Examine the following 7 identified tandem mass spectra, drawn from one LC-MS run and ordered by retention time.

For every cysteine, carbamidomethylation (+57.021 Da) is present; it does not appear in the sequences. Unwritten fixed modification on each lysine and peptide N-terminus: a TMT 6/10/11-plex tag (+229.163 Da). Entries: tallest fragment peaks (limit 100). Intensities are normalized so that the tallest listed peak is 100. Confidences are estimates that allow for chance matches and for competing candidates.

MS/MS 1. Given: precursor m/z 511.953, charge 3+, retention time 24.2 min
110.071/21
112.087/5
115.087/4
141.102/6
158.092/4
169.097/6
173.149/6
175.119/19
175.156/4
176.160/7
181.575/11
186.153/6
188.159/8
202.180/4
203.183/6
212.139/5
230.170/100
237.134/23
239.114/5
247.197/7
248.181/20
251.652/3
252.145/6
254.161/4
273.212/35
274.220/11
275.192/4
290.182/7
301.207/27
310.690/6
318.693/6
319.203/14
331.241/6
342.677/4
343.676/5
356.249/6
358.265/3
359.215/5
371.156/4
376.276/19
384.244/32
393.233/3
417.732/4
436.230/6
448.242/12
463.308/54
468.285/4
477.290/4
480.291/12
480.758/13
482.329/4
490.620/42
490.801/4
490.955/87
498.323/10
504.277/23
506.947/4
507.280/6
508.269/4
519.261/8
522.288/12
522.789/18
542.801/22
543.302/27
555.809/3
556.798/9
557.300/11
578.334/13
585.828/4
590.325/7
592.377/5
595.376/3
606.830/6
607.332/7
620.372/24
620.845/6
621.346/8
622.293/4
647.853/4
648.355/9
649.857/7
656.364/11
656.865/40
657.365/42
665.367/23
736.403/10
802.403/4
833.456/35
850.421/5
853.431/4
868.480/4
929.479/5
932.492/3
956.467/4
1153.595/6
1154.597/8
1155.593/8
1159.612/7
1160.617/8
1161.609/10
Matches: {"AM[Oxidation]PRPASDSK": 0.99}
Chemical formula: C59[13C]8H114N16[15N]2O20S; Calculated monoisotopic mass: 1532.8387 Da; Cleavages seen: 8 of 9; Observed mass: 1532.837 Da
Labelled peaks: 376.276 [y1]; 463.308 [y2]; 578.334 [y3]; 665.367 [y4]; 736.403 [y5]; 833.456 [y6]; 301.207 [b1]; 448.242 [b2]; 358.265 [y1-H2O]; 384.244 [b2-CH4SO]; 273.212 [a1]; 490.620 [prec-CH4SO(3+)]; 112.087 [R-NH3 immonium]; 230.170 [tag ion]

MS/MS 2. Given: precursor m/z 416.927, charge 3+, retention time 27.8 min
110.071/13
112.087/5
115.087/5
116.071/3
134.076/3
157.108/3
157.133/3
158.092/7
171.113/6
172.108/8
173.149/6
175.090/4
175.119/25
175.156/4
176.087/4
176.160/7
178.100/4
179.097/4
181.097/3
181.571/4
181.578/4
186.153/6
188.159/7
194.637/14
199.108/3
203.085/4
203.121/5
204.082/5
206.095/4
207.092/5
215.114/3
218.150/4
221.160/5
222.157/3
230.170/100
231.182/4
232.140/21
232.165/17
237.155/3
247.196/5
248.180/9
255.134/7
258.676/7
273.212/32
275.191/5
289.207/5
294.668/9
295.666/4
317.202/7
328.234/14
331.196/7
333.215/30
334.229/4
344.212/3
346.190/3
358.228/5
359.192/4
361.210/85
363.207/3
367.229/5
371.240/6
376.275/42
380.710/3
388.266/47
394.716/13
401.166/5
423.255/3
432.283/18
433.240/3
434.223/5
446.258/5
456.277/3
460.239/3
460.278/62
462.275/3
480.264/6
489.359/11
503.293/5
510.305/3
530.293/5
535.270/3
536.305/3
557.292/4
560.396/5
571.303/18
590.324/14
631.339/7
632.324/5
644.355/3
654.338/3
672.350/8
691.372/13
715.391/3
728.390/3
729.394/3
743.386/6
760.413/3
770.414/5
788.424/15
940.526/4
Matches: {"SRDTAIK": 0.90}
Chemical formula: C48[13C]8H99N13[15N]2O16; Calculated monoisotopic mass: 1247.7603 Da; Cleavages seen: 6 of 6; Observed mass: 1247.759 Da
Labelled peaks: 376.275 [y1]; 489.359 [y2]; 560.396 [y3]; 317.202 [b1]; 237.155 [b2(2+)]; 294.668 [b3(2+)]; 760.413 [b5]; 380.710 [b5(2+)]; 456.277 [b2-NH3]; 571.303 [b3-NH3]; 672.350 [b4-NH3]; 743.386 [b5-NH3]; 289.207 [a1]; 112.087 [R-NH3 immonium]; 230.170 [tag ion]

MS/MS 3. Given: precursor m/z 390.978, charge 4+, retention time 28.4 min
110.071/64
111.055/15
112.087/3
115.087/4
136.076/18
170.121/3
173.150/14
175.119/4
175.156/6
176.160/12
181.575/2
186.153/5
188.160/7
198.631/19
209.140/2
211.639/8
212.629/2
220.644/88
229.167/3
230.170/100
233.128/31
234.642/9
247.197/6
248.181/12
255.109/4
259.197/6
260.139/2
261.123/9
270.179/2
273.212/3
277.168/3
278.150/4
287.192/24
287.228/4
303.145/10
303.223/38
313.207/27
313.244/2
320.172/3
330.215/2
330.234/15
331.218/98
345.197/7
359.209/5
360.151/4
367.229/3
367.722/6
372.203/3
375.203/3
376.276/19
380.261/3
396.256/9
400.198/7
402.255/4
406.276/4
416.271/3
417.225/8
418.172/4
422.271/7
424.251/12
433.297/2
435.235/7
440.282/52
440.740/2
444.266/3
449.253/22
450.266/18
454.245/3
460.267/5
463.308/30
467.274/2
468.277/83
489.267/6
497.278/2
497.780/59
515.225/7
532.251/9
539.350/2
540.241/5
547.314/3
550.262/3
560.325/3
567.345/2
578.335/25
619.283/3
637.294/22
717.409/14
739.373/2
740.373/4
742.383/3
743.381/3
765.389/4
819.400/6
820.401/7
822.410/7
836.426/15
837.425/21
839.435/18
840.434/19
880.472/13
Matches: {"THVPYRDSK": 0.99}
Chemical formula: C64[13C]8H115N17[15N]2O19; Calculated monoisotopic mass: 1559.8826 Da; Cleavages seen: 8 of 8; Observed mass: 1559.883 Da
Labelled peaks: 376.276 [y1]; 463.308 [y2]; 578.335 [y3]; 367.722 [y4(2+)]; 449.253 [y5(2+)]; 497.780 [y6(2+)]; 547.314 [y7(2+)]; 331.218 [b1]; 468.277 [b2]; 234.642 [b2(2+)]; 567.345 [b3]; 560.325 [y3-H2O]; 717.409 [y4-NH3]; 359.209 [y4-NH3(2+)]; 880.472 [y5-NH3]; 440.740 [y5-NH3(2+)]; 489.267 [y6-NH3(2+)]; 450.266 [b2-H2O]; 303.223 [a1]; 440.282 [a2]; 539.350 [a3]; 233.128 [internal PY-CO]; 261.123 [internal PY]; 320.172 [internal YR]; 417.225 [internal PYR]; 532.251 [internal PYRD]; 619.283 [internal PYRDS]; 110.071 [H immonium]; 112.087 [R-NH3 immonium]; 136.076 [Y immonium]; 230.170 [tag ion]

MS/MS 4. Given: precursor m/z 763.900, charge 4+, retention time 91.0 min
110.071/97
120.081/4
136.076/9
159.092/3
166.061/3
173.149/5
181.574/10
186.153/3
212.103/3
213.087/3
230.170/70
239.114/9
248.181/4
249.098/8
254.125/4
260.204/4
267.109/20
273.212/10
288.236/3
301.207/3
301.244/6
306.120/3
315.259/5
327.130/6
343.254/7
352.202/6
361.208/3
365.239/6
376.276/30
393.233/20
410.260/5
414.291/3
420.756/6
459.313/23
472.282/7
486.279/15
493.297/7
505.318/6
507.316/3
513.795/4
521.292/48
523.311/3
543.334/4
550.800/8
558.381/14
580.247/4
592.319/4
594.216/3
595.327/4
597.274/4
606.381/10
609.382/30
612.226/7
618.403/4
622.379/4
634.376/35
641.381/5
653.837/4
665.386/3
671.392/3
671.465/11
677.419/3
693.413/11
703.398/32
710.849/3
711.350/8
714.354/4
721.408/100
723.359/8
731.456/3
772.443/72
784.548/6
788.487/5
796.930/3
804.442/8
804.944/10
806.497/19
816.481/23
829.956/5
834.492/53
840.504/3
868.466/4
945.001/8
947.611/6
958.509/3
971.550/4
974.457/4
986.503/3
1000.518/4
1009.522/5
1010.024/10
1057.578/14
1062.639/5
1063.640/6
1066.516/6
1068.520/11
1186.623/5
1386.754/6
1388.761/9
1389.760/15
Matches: {"YQLSIHETEDPNDNRYLLVM[Oxidation]K": 0.99}
Chemical formula: C129[13C]8H216N32[15N]2O42S; Calculated monoisotopic mass: 3051.5741 Da; Cleavages seen: 12 of 20; Observed mass: 3051.571 Da
Labelled peaks: 376.276 [y1]; 523.311 [y2]; 622.379 [y3]; 641.381 [y8(2+)]; 804.442 [y11(2+)]; 393.233 [b1]; 521.292 [b2]; 634.376 [b3]; 721.408 [b4]; 834.492 [b5]; 971.550 [b6]; 486.279 [b6(2+)]; 550.800 [b7(2+)]; 723.359 [b10(2+)]; 459.313 [y2-CH4SO]; 558.381 [y3-CH4SO]; 671.465 [y4-CH4SO]; 784.548 [y5-CH4SO]; 947.611 [y6-CH4SO]; 609.382 [y8-CH4SO(2+)]; 772.443 [y11-CH4SO(2+)]; 703.398 [b4-H2O]; 816.481 [b5-H2O]; 592.319 [b8-H2O(2+)]; 714.354 [b10-H2O(2+)]; 365.239 [a1]; 493.297 [a2]; 606.381 [a3]; 693.413 [a4]; 806.497 [a5]; 212.103 [internal PN]; 213.087 [internal DP]; 239.114 [internal HE-CO]; 249.098 [internal HE-H2O]; 267.109 [internal HE]; 327.130 [internal DPN]; 597.274 [internal PNDNR]; 110.071 [H immonium]; 136.076 [Y immonium]; 230.170 [tag ion]; 804.944 [y11(2+) iso1]

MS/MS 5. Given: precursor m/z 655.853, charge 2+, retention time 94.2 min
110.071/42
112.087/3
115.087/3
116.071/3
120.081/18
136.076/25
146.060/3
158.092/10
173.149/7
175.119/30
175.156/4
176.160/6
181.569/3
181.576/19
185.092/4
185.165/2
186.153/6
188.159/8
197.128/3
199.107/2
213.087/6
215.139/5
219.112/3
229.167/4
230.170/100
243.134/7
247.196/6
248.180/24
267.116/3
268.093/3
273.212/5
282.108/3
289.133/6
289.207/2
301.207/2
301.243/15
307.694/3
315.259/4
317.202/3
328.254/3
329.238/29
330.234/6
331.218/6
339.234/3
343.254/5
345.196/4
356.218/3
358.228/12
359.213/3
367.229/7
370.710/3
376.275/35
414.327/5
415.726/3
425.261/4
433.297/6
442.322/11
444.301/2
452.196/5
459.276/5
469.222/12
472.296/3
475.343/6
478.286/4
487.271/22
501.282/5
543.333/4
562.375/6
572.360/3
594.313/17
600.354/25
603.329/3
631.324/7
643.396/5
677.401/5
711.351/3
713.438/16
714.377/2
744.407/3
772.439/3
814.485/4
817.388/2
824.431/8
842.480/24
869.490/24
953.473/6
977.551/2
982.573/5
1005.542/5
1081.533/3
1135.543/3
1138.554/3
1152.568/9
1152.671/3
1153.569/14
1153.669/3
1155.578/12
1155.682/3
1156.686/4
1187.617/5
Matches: {"QELLEYMR": 0.99}
Chemical formula: C55[13C]4H96N13[15N]O17S; Calculated monoisotopic mass: 1309.6903 Da; Cleavages seen: 7 of 7; Observed mass: 1309.691 Da
Labelled peaks: 175.119 [y1]; 469.222 [y3]; 711.351 [y5]; 824.431 [y6]; 953.473 [y7]; 358.228 [b1]; 487.271 [b2]; 600.354 [b3]; 713.438 [b4]; 842.480 [b5]; 1005.542 [b6]; 158.092 [y1-NH3]; 289.133 [y2-NH3]; 452.196 [y3-NH3]; 330.234 [a1]; 459.276 [a2]; 572.360 [a3]; 814.485 [a5]; 977.551 [a6]; 356.218 [internal ELL]; 112.087 [R-NH3 immonium]; 136.076 [Y immonium]; 230.170 [tag ion]

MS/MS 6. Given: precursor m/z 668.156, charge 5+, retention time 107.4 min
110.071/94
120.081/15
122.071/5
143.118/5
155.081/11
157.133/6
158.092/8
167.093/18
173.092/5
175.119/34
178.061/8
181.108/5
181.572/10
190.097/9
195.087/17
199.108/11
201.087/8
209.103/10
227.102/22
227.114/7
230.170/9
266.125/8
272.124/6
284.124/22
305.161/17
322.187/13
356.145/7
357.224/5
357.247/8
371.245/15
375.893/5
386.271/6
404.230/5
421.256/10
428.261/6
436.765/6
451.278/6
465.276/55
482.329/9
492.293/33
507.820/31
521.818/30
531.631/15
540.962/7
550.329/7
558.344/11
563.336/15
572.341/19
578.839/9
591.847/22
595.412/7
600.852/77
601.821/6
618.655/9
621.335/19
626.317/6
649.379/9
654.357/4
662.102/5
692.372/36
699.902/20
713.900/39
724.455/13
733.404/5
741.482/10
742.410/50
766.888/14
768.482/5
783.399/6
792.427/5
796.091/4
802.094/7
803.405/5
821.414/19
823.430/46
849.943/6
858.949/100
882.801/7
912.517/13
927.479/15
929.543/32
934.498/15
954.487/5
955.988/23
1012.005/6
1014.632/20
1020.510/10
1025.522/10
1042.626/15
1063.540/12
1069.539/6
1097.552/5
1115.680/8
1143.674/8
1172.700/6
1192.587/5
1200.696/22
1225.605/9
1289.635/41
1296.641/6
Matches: {"RILEMGITGPEGHALSRPEELEAEAVFR": 0.99}
Chemical formula: C143[13C]4H239N40[15N]O45S; Calculated monoisotopic mass: 3335.7499 Da; Cleavages seen: 24 of 27; Observed mass: 3335.744 Da
Labelled peaks: 175.119 [y1]; 322.187 [y2]; 421.256 [y3]; 492.293 [y4]; 621.335 [y5]; 692.372 [y6]; 821.414 [y7]; 934.498 [y8]; 1063.540 [y9]; 1192.587 [y10]; 1289.635 [y11]; 766.888 [y13(2+)]; 823.430 [y14(2+)]; 858.949 [y15(2+)]; 927.479 [y16(2+)]; 618.655 [y16(3+)]; 955.988 [y17(2+)]; 1020.510 [y18(2+)]; 1097.552 [y20(2+)]; 803.405 [y22(3+)]; 386.271 [b1]; 741.482 [b4]; 371.245 [b4(2+)]; 436.765 [b5(2+)]; 929.543 [b6]; 465.276 [b6(2+)]; 1042.626 [b7]; 521.818 [b7(2+)]; 1143.674 [b8]; 572.341 [b8(2+)]; 1200.696 [b9]; 600.852 [b9(2+)]; 649.379 [b10(2+)]; 713.900 [b11(2+)]; 742.410 [b12(2+)]; 540.962 [b13(3+)]; 158.092 [y1-NH3]; 305.161 [y2-NH3]; 404.230 [y3-NH3]; 849.943 [y15-H2O(2+)]; 1012.005 [y18-NH3(2+)]; 482.329 [b2-NH3]; 595.412 [b3-NH3]; 724.455 [b4-NH3]; 912.517 [b6-NH3]; 563.336 [b8-H2O(2+)]; 591.847 [b9-H2O(2+)]; 733.404 [b12-H2O(2+)]; 1014.632 [a7]; 1115.680 [a8]; 1172.700 [a9]; 155.081 [internal GP]; 167.093 [internal GH-CO]; 173.092 [internal EA-CO]; 181.108 [internal HA-CO]; 195.087 [internal GH]; 199.108 [internal PE-CO]; 201.087 [internal EA]; 209.103 [internal HA]; 227.102 [internal PE]; 266.125 [internal GHA]; 272.124 [internal AEA]; 284.124 [internal GPE]; 356.145 [internal PEE]; 357.224 [internal LSR]; 428.261 [internal ALSR]; 110.071 [H immonium]; 120.081 [F immonium]; 230.170 [tag ion]

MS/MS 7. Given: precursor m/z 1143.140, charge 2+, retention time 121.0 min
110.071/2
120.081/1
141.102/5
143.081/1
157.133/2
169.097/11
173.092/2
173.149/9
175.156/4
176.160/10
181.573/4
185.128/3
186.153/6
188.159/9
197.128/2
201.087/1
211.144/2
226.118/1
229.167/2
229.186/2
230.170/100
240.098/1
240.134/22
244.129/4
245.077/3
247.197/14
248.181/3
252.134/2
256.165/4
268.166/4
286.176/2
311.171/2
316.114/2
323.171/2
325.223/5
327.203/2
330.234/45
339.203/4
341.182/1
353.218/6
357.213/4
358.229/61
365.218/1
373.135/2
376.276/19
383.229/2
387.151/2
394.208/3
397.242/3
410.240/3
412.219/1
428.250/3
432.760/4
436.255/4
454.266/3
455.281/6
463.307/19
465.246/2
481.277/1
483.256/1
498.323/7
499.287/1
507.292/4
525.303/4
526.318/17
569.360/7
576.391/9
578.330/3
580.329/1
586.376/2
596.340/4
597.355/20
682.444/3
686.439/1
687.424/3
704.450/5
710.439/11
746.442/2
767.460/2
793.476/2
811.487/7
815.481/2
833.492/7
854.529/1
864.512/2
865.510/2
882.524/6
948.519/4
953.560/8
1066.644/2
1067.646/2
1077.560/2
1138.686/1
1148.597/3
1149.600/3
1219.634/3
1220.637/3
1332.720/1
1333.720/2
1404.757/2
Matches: {"QPAALTAALAAEDEQLSK": 0.99}
Chemical formula: C94[13C]8H171N23[15N]2O33; Calculated monoisotopic mass: 2284.2680 Da; Cleavages seen: 17 of 17; Observed mass: 2284.265 Da
Labelled peaks: 376.276 [y1]; 463.307 [y2]; 576.391 [y3]; 704.450 [y4]; 833.492 [y5]; 948.519 [y6]; 1077.560 [y7]; 1148.597 [y8]; 1219.634 [y9]; 1332.720 [y10]; 358.229 [b1]; 455.281 [b2]; 526.318 [b3]; 597.355 [b4]; 710.439 [b5]; 811.487 [b6]; 882.524 [b7]; 953.560 [b8]; 1066.644 [b9]; 686.439 [y4-H2O]; 687.424 [y4-NH3]; 815.481 [y5-H2O]; 580.329 [b4-NH3]; 793.476 [b6-H2O]; 864.512 [b7-H2O]; 330.234 [a1]; 498.323 [a3]; 569.360 [a4]; 682.444 [a5]; 854.529 [a7]; 141.102 [internal PA-CO]; 143.081 [internal AA]; 157.133 [internal AL-CO]; 169.097 [internal PA]; 173.092 [internal TA]; 185.128 [internal AL]; 201.087 [internal AE]; 226.118 [internal TAA-H2O]; 240.134 [internal PAA]; 244.129 [internal TAA]; 245.077 [internal ED]; 256.165 [internal AAL]; 268.166 [internal ALT-H2O]; 286.176 [internal ALT]; 316.114 [internal AED]; 327.203 [internal AALA]; 353.218 [internal PAAL]; 357.213 [internal AALT]; 373.135 [internal DEQ]; 387.151 [internal AAED]; 454.266 [internal PAALT]; 525.303 [internal PAALTA]; 230.170 [tag ion]; 1067.646 [b9 iso1]; 1149.600 [y8 iso1]; 1220.637 [y9 iso1]; 1333.720 [y10 iso1]

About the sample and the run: Biological source: Mus musculus. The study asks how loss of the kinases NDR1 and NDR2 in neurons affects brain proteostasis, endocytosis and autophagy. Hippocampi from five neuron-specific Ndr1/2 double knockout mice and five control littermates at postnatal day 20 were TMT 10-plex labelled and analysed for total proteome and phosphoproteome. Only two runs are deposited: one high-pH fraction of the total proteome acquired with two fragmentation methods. Experimental condition: strain: C57BL/6J background; material: hippocampus; time: postnatal day 20; extract: total proteome (phospho-enrichment flow-through), high-pH reversed-phase fraction; tmt mix: 5 control and 5 Ndr1/2 double knockout hippocampi; fraction: high-pH fraction 4. Protein digestion was performed with trypsin. Mass spectrometer: Orbitrap Eclipse. Fragmentation method: HCD.